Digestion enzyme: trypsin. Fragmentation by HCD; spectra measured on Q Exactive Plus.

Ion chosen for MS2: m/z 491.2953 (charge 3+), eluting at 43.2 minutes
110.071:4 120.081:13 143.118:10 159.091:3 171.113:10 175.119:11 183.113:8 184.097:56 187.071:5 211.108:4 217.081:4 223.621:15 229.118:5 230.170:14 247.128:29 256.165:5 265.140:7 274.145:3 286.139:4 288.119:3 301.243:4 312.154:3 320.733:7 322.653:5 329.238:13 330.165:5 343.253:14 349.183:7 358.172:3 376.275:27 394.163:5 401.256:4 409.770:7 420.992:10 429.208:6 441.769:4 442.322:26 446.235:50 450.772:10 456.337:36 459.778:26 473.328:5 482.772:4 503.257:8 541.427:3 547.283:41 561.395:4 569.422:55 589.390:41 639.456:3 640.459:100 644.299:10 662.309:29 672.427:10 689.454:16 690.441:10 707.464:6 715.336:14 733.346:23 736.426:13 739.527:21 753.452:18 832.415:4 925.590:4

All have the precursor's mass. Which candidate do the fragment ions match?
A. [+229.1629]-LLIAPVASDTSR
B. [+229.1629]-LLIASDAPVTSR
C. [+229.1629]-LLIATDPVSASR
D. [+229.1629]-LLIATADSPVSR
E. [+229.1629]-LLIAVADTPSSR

E - [+229.1629]-LLIAVADTPSSR. Count of matched b and y ions: 6 for A, 6 for B, 6 for C, 6 for D and 15 for E.

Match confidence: 99%
Fragment ions: 143.118 -> int. AV-CO | 171.113 -> int. AV | 175.119 -> y1 | 187.071 -> int. AD | 217.081 -> int. DT | 223.621 -> y4²⁺ | 230.170 -> cleaved tag | 265.140 -> y5-H2O²⁺ | 274.145 -> y5²⁺ | 286.139 -> int. VAD | 288.119 -> int. ADT | 322.653 -> y6-H2O²⁺ | 343.253 -> b1 | 349.183 -> y3 | 358.172 -> y7-H2O²⁺ | 429.208 -> y4-NH3 | 446.235 -> y4 | 456.337 -> b2 | 541.427 -> a3 | 547.283 -> y5 | 569.422 -> b3 | 640.459 -> b4 | 644.299 -> y6-H2O | 662.309 -> y6 | 715.336 -> y7-H2O | 733.346 -> y7 | 739.527 -> b5 | 832.415 -> y8 | 925.590 -> b7